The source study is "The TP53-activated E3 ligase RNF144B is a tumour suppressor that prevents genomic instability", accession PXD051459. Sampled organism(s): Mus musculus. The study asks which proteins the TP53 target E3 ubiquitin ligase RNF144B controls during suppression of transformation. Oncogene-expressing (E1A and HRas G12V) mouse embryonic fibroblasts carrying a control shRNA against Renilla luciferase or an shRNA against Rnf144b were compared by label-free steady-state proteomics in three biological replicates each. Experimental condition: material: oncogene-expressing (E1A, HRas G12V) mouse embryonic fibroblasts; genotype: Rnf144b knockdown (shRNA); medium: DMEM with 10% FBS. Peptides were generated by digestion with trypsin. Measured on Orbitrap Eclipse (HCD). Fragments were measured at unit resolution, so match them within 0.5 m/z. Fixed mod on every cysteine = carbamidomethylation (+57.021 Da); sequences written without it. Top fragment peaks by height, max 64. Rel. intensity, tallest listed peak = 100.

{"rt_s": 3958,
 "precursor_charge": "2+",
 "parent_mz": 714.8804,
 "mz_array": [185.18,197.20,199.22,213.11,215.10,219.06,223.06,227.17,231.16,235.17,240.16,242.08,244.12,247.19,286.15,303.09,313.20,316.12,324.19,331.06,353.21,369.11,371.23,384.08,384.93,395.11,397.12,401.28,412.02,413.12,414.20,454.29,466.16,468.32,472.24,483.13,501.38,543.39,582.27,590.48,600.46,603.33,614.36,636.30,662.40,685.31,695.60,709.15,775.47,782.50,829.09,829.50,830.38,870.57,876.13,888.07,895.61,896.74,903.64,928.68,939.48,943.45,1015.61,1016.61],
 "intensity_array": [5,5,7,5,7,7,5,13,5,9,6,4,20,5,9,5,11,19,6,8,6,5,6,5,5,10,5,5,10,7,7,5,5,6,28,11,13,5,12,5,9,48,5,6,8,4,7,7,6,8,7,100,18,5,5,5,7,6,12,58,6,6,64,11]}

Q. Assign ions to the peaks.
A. 219.06 (y(2)), 286.15 (b(3)), 316.12 (y(3)), 397.12 (b(4)-NH3), 414.20 (b(4)), 454.29 (y(4)-H2O), 472.24 (y(4)), 483.13 (b(5)-H2O), 501.38 (b(5)), 582.27 (b(6)-H2O), 600.46 (b(6)), 603.33 (y(5)), 829.50 (y(7)), 830.38 (y(7) iso1), 928.68 (y(8)), 939.48 (b(9)-H2O), 1015.61 (y(9)), 1016.61 (y(9) iso1)

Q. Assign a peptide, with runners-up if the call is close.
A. AVDQSVLLMRPEA, probability 0.99

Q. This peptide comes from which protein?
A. Alpha-2-macroglobulin (A2M, Q7SIH1, Bos taurus), residues 599 to 611.

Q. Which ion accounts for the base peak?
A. m/z 829.50 is labelled y(7), which refers to the last 7 residues (LLMRPEA), charge 1+.

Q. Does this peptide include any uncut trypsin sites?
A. None.

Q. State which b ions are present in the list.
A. b3, b4, b5 and b6.